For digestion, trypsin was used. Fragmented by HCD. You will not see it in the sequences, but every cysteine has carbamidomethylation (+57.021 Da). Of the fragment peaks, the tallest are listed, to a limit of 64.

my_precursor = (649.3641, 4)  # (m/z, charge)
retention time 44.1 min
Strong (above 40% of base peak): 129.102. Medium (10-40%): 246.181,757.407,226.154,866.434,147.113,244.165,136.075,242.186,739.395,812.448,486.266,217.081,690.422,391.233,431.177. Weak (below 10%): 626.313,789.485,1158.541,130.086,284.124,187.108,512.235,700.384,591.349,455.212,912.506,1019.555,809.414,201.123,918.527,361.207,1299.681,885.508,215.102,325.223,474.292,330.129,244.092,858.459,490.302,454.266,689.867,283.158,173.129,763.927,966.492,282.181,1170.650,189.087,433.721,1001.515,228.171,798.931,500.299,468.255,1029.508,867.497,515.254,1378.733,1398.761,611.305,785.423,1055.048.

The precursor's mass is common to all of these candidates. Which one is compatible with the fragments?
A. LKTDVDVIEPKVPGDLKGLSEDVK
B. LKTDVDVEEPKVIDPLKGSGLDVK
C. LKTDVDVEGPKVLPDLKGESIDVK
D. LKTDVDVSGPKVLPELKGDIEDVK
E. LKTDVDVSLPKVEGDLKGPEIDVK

The answer is E.

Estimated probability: 99%
Ions assigned: y(1)-H2O+ = 129.102, y(1)-NH3+ = 130.086, y(1)+ = 147.113, y(2)-H2O+ = 228.171, b(2)+ = 242.186, y(2)+ = 246.181, int(GPE) = 284.124, b(3)-H2O+ = 325.223, int(DVD) = 330.129, y(3)+ = 361.207, int(TDVD) = 431.177, int(PKVE) = 454.266, int(PEID) = 455.212, y(4)+ = 474.292, b(9)++ = 486.266, int(PKVEGD) = 626.313, y(6)+ = 700.384, y(7)-H2O+ = 739.395, y(7)+ = 757.407, y(14)++ = 763.927, b(15)++ = 798.931, y(15)++ = 812.448, b(8)+ = 858.459, y(8)-H2O+ = 867.497, y(8)+ = 885.508, y(17)++ = 912.506, y(19)++ = 1019.555, y(11)+ = 1170.650, y(12)+ = 1299.681, y(13)+ = 1398.761